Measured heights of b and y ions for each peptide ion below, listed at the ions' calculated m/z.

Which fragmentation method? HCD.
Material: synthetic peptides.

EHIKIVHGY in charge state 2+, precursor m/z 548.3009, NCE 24
MZ 182.081 INT 60 = y1
MZ 239.103 INT 200 = y2
MZ 267.109 INT 689 = b2
MZ 376.162 INT 410 = y3
MZ 380.193 INT 400 = b3
MZ 415.250 INT 90 = y7++
MZ 429.253 INT 999 = b7++
MZ 457.764 INT 430 = b8++
MZ 475.230 INT 130 = y4
MZ 483.780 INT 519 = y8++
MZ 508.288 INT 50 = b4
MZ 588.314 INT 170 = y5
MZ 621.372 INT 80 = b5
MZ 716.409 INT 549 = y6
MZ 720.440 INT 220 = b6
MZ 829.493 INT 749 = y7
MZ 857.499 INT 120 = b7

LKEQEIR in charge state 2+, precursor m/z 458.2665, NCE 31
MZ 175.119 INT 80 = y1
MZ 242.186 INT 70 = b2
MZ 288.203 INT 170 = y2
MZ 371.229 INT 40 = b3
MZ 401.725 INT 320 = y6++
MZ 417.246 INT 40 = y3
MZ 545.304 INT 230 = y4
MZ 674.347 INT 999 = y5
MZ 802.442 INT 140 = y6

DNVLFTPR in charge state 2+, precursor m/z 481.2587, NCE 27
MZ 175.119 INT 20 = y1
MZ 230.077 INT 999 = b2
MZ 272.172 INT 80 = y2
MZ 329.146 INT 450 = b3
MZ 373.219 INT 210 = y3
MZ 442.230 INT 60 = b4
MZ 520.288 INT 949 = y4
MZ 633.372 INT 969 = y5
MZ 732.440 INT 220 = y6

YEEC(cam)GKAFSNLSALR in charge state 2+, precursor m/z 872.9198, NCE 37
MZ 175.119 INT 250 = y1
MZ 288.203 INT 20 = y2
MZ 293.113 INT 410 = b2
MZ 359.240 INT 30 = y3
MZ 422.156 INT 130 = b3
MZ 446.272 INT 100 = y4
MZ 553.819 INT 30 = y10++
MZ 559.356 INT 80 = y5
MZ 582.186 INT 20 = b4
MZ 662.346 INT 70 = y12++
MZ 673.399 INT 100 = y6
MZ 760.431 INT 340 = y7
MZ 838.340 INT 60 = b7
MZ 907.500 INT 589 = y8
MZ 978.537 INT 999 = y9
MZ 1106.632 INT 180 = y10
MZ 1163.653 INT 430 = y11
MZ 1323.684 INT 230 = y12
MZ 1452.726 INT 110 = y13